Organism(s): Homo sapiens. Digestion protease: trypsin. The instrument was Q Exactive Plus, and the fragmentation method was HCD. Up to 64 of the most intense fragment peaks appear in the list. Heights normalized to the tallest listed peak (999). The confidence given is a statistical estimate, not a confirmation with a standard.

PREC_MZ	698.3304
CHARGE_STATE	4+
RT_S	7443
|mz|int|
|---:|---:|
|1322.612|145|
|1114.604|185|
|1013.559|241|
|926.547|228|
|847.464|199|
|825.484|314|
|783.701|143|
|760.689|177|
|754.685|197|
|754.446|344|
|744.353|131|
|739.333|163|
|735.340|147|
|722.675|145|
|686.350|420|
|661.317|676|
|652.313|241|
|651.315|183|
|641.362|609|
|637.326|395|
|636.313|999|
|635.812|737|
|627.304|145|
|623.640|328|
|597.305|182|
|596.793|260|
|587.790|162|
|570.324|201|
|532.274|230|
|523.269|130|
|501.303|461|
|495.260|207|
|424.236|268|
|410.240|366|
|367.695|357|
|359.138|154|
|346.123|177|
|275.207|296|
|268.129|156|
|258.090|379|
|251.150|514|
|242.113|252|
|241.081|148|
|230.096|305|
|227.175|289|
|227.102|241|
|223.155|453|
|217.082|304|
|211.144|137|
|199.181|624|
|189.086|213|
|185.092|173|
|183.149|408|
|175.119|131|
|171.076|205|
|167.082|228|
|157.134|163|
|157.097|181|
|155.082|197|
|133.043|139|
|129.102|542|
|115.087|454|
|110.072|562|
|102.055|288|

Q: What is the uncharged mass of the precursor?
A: 2789.292 Da, from (m/z − 1.00728) × 4.

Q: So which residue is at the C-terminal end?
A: Lysine, written K.

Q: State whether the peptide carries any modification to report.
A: Yes. What should be reported: carbamidomethylation on C13 and phosphorylation on S20.

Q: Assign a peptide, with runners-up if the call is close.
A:
1. HIKEEPLSEEEPC(cam)TSTAIAS(ph)PEKK	0.99

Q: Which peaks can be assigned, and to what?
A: y2 (275.207) | y4 (501.303) | y6 (739.333) | y13²⁺ (735.340) | b2 (251.150) | b5 (637.326) | b6²⁺ (367.695) | b7 (847.464) | b7²⁺ (424.236) | b9²⁺ (532.274) | b10²⁺ (596.793) | b11²⁺ (661.317) | y1-H2O (129.102) | y5-H3PO4 (570.324) | y6-H3PO4 (641.362) | y7-H3PO4 (754.446) | y8-H3PO4 (825.484) | y10-H3PO4 (1013.559) | y11-H3PO4 (1114.604) | y13-H3PO4²⁺ (686.350) | b9-H2O²⁺ (523.269) | b10-H2O²⁺ (587.790) | b11-H2O²⁺ (652.313) | a2 (223.155) | int. TS-H2O (171.076) | int. PL-CO (183.149) | int. TS (189.086) | int. PL (211.144) | int. SE (217.082) | int. EP (227.102) | int. PC(cam)-CO (230.096) | int. PC(cam) (258.090) | int. SEE (346.123) | int. PC(cam)T (359.138) | Imm-E (102.055) | Imm-H (110.072) | Imm-C(cam) (133.043)

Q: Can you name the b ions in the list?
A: b2, b5, b6, b7, b9, b10 and b11.

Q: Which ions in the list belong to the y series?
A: y2, y4, y6 and y13.

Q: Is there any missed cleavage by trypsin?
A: 2 missed: after K3 and K23.

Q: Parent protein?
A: Nucleolar protein 58 (NOP58, Q9Y2X3), residues 495 to 518.